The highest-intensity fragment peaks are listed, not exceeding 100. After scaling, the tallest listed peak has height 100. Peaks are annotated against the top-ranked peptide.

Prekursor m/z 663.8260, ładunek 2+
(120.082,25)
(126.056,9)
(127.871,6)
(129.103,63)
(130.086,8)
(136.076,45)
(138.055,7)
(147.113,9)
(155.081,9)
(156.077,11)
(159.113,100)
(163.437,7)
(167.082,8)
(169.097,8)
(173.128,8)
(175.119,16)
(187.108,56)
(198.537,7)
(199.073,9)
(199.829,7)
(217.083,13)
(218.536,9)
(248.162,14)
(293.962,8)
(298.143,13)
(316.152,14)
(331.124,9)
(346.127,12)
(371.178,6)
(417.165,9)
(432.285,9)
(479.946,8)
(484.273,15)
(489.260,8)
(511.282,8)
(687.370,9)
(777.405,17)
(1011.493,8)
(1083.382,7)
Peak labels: 147.113 [y1] | 248.162 [y2] | 432.285 [y4] | 777.405 [y7] | 1011.493 [y9] | 187.108 [b2] | 316.152 [b3] | 129.103 [y1-H2O] | 130.086 [y1-NH3] | 169.097 [b2-H2O] | 298.143 [b3-H2O] | 159.113 [a2] | 199.073 [int SE-H2O] | 217.083 [int SE] | 346.127 [int SEE] | 417.165 [int SEEA] | 136.076 [imm. Y]
Top hit: SVEAYSEEAITK
How sure: very strong
Could also be: none
Formula: C57H91N13O23
Calculated mass: 1325.6351 Da
Precursor error: +1.8 ppm
Cleavages seen: 6 of 11
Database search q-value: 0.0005
Measured neutral mass: 1325.637 Da
Termini: one end was not made by the enzyme

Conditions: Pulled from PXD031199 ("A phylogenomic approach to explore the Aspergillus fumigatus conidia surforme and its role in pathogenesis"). Recorded for this sample: material: conidial surface peptides (trypsin shaving); medium: potato dextrose agar. Proteins were subjected to digestion with trypsin. The instrument in this experiment was Q Exactive HF.